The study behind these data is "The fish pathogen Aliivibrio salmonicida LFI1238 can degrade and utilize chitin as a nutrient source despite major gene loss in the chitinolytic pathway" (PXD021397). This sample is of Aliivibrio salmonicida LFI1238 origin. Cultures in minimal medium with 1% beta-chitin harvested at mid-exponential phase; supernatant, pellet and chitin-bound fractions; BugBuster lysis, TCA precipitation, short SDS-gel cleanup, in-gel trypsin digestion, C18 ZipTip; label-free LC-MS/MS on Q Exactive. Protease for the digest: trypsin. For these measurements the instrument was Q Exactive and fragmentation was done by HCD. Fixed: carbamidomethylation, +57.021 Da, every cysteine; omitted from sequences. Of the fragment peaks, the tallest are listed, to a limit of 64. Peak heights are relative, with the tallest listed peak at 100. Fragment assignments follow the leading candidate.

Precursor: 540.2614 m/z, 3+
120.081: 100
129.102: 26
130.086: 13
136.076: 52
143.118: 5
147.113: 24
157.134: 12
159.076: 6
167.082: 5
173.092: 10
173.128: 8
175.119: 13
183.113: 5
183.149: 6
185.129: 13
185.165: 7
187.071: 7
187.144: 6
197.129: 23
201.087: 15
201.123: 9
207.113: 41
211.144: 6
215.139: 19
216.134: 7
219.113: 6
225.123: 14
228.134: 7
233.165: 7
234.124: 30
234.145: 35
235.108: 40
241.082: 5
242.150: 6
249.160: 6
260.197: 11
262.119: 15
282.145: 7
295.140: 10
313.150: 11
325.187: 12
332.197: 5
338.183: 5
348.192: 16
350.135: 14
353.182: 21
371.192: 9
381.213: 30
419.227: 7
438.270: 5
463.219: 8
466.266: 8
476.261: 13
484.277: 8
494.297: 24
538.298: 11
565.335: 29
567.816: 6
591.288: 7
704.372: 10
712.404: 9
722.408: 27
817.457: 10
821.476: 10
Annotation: 147.113 y1 +K | 234.145 y2 +S | 381.213 y3 +F | 494.297 y4 +L | 565.335 y5 +A | 712.404 y6 +F | 235.108 b2 +AY | 348.192 b3 +I | 419.227 b4 +A | 129.102 y1-18 | 130.086 y1-17 | 216.134 y2-18 | 463.219 y8-17^2+ | 207.113 a2 | 157.134 int(IA-28) | 173.092 int(AE-28) | 185.129 int(IA) | 201.087 int(AE) | 219.113 int(FA) | 332.197 int(FAL) | 120.081 Imm-F | 136.076 Imm-Y
Top hit: AYIAEEDDFALFSK
Confidence: confident
Other possibilities: -
Modified residues: none; Error: +3.8 ppm; Matched intensity: 55%; Bond coverage: 9 of 13; From protein: Multifunctional fusion protein (msrA, B6EQ87); Protein's organism: Aliivibrio salmonicida; Observed mass: 1617.762 Da